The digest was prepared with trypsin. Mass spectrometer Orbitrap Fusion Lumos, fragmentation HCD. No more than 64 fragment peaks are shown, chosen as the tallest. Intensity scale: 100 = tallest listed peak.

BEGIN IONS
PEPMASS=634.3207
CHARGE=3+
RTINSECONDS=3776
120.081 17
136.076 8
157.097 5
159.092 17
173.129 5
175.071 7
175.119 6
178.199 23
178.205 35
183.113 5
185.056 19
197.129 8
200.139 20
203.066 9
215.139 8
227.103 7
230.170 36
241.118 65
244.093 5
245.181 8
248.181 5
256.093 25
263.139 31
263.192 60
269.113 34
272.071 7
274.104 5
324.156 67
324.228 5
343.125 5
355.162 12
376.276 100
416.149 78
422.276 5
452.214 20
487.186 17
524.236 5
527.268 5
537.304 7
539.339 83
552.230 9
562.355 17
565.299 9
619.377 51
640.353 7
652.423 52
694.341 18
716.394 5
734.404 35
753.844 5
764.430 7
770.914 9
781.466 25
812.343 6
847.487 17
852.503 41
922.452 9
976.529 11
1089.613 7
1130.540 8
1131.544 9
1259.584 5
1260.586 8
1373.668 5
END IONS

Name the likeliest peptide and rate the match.
DSASPPEQLELDGWK[TMT6plex]
Probability: 99%

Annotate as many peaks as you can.
159.092 Imm-W; 175.071 a2; 185.056 b2-H2O; 203.066 b2; 230.170 tag ion; 256.093 b3-H2O; 274.104 b3; 324.156 int PPE; 343.125 b4-H2O; 355.162 int PEQ; 376.276 y1; 452.214 int PPEQ; 562.355 y2; 565.299 int PPEQL; 619.377 y3; 694.341 int PPEQLE; 716.394 y4-H2O; 734.404 y4; 770.914 y11^2; 812.343 b8; 847.487 y5; 976.529 y6; 1089.613 y7

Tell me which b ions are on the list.
b2, b3 and b8.

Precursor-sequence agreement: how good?
Compared with the calculated m/z (634.3212), the error amounts to -0.8 ppm.

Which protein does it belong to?
tRNA methyltransferase 10 homolog C (Trmt10c, Q3UFY8), residues 49 to 63.

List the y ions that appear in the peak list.
y1, y2, y3, y4, y5, y6, y7 and y11.